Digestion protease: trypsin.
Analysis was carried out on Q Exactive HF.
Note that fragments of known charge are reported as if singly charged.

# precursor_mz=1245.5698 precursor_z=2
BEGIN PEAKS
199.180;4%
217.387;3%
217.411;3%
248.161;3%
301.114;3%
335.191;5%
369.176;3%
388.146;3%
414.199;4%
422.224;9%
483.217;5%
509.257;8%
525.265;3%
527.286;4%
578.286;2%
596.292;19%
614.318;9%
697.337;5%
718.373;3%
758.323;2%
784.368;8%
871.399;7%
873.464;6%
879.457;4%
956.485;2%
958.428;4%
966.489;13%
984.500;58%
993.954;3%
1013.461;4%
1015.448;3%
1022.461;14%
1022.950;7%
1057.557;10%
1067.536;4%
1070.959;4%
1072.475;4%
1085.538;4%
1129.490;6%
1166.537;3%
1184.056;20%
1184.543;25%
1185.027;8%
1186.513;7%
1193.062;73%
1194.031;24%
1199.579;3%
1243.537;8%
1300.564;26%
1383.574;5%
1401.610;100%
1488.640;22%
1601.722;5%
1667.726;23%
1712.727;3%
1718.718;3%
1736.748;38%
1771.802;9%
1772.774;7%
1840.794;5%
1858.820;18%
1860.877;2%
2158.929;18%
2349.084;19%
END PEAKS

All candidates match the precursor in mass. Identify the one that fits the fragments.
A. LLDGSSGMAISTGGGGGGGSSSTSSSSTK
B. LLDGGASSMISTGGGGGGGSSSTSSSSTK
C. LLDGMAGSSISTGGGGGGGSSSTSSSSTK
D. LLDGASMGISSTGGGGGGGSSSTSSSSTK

B, which is LLDGGASSMISTGGGGGGGSSSTSSSSTK.

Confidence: 0.99
Peaks accounted for:
ion	m/z
y2	248.161
y3	335.191
y4	422.224
y5	509.257
y6	596.292
y7	697.337
y8	784.368
y9	871.399
y10	958.428
y11	1015.448
y12	1072.475
y13	1129.490
y14	1186.513
y15	1243.537
y16	1300.564
b6	527.286
b7	614.318
y6-H2O	578.286
y21-H2O	1771.802
y21-NH3	1772.774
y22-H2O	1858.820
b20-H2O	1601.722
a2	199.180
internal-DGGA	301.114